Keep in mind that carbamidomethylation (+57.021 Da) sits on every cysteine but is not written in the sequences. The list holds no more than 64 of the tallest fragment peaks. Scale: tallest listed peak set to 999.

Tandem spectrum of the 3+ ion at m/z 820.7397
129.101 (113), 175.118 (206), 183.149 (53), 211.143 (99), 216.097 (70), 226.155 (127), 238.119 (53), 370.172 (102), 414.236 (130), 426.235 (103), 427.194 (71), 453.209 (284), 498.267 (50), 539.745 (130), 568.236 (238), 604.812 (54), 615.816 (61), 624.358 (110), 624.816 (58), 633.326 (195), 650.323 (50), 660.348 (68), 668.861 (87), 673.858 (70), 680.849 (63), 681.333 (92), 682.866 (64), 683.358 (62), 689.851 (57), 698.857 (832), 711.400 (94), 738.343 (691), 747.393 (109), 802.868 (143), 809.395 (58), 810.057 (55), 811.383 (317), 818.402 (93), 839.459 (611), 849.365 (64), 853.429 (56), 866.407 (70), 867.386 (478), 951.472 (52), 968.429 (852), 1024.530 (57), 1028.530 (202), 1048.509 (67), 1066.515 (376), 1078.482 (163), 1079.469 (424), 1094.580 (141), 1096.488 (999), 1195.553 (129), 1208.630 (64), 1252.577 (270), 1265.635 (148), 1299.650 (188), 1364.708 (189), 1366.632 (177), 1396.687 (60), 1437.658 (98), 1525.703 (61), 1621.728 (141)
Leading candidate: PKSTPLSQPSANGVQTEGLDYDR
Posterior probability: 99%
Elemental formula: C104H166N30O39 | Theoretical neutral mass: 2459.1928 Da | Mass error: +1.8 ppm | Matched intensity: 73% | Bonds covered: 15 of 22 | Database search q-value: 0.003 | Source protein: Protein enabled homolog (ENAH, Q8N8S7) | Location: 535-557 | Organism: Homo sapiens
Marked peaks: 175.118 y1 | 183.149 int. PL-CO | 211.143 int. PL | 216.097 int. SQ | 226.155 b2 | 370.172 int. PSAN | 414.236 b4 | 426.235 int. PLSQ | 427.194 int. PSANG | 453.209 y3 | 539.745 y9-H2O++ | 568.236 y4 | 604.812 b12++ | 624.816 b13-NH3++ | 633.326 b13++ | 673.858 b14-H2O++ | 682.866 b14++ | 711.400 b7 | 738.343 y6 | 802.868 y15-NH3++ | 811.383 y15++ | 839.459 b8 | 849.365 y7-H2O | 853.429 b17-NH3++ | 866.407 y16-H2O++ | 867.386 y7 | 968.429 y8 | 1078.482 y9-H2O | 1079.469 y9-NH3 | 1094.580 b11 | 1096.488 y9 | 1195.553 y10 | 1208.630 b12 | 1252.577 y11 | 1265.635 b13 | 1364.708 b14 | 1366.632 y12 | 1437.658 y13 | 1621.728 y15

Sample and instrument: The biological source of the sample is Homo sapiens. Experimental condition: strain: HAP1; material: cells; genotype: ADO knockout, transfected with JUNB-FLAG plasmid; health: chronic myelogenous leukemia derived cell line; treatment: non-targeting control siRNA; dose: 25 nM siRNA; medium: IMDM; extract: JUNB-FLAG immunoprecipitation (Flag-Trap), Arg-C digest. MS2 spectra: HCD, acquired on Orbitrap Eclipse.